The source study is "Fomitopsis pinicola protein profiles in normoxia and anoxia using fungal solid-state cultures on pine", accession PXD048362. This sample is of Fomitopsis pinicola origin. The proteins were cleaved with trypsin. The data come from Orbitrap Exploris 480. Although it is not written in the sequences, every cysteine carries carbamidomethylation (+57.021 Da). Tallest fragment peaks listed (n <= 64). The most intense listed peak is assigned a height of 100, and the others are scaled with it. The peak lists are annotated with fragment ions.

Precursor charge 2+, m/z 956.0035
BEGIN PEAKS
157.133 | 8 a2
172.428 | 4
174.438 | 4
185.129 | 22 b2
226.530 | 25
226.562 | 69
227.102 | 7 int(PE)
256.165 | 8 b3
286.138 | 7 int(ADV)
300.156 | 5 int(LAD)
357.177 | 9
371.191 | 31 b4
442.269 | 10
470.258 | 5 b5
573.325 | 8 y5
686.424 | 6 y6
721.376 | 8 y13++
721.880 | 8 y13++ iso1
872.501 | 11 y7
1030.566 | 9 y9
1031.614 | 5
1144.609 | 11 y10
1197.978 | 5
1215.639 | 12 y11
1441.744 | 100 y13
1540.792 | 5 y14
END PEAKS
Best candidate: ALADVPEANSAWLGEVIR
Est. probability: 99%
PTMs: none
Theoretical neutral mass: 1909.9898 Da
Precursor mass error: +1.4 ppm
Intensity explained: 68%
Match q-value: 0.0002